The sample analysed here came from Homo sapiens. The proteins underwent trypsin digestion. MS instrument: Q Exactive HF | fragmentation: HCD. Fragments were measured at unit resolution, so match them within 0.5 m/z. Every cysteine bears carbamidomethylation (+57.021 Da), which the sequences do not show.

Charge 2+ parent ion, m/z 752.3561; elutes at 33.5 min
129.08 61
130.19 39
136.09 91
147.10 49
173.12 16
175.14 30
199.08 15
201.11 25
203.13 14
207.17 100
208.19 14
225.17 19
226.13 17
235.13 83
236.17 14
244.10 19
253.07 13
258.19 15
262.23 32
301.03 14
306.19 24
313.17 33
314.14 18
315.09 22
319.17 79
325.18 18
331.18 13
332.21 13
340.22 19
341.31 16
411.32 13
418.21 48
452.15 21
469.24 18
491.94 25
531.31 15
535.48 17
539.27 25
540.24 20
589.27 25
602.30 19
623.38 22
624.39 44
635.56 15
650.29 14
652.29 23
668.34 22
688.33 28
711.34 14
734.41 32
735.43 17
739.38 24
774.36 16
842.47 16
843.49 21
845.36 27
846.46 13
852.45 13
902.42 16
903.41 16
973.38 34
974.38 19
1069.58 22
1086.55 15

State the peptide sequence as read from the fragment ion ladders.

From precursor m/z 752.3561 and charge 2+, the neutral mass comes to 1502.698 Da.

Series: y; read from: C-terminus; start: water plus a proton (19.018):
y1 147.10: +128.08 = K/Q
y2 262.23: +115.13 = D
y3 319.17: +56.94 = G
y4 418.21: +99.04 = V
y5 531.31: +113.10 = L/I
y6 602.30: +70.99 = A
y8 845.36: +243.06 = maybe D + K/Q, or E + N, or G + W, or R + S; order not shown
y10 1069.58: +224.22 = maybe H + S; order not shown
Step from the final y ion to the whole peptide (MH+): 434.12 = a gap of unknown composition

From a start of one proton (1.007), the b ions read from the N-terminal end:
b2 235.13: +234.12 = maybe A + Y, or F + S, or H + P, or M(+15.99) + S; order not shown
b3 306.19: +71.06 = A
b? 774.36: +468.17 = a gap of unknown composition
b? 902.42: +128.06 = K/Q
b? 973.38: +70.96 = A
b? 1086.55: +113.17 = L/I

Given the precursor mass, the b ion at 306.19 and the y ion at 1069.58 break bonds that are 128.94 apart: E
Given the precursor mass, the b ion at 774.36 and the y ion at 845.36 break bonds that are 115.01 apart: D

From these steps alone: [234.12]AE[224.22]D(K/Q)ALVGD(K/Q). I and L are not distinguished.

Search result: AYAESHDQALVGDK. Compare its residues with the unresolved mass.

AY weighs 234.100, for the gap of 234.12.
SH weighs 224.091, for the gap of 224.22.
Total: 1502.700 Da calculated, 1502.698 Da from the precursor.

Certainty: high
Annotated peaks:
  147.10 y1
  262.23 y2
  319.17 y3
  418.21 y4
  531.31 y5
  602.30 y6
  845.36 y8
  491.94 y9++
  1069.58 y10
  235.13 b2
  306.19 b3
  774.36 b7
  902.42 b8
  973.38 b9
  1086.55 b10
  129.08 y1-H2O
  244.10 y2-H2O
  207.17 a2
  136.09 Y immonium
  846.46 y8 isotope
  974.38 b9 isotope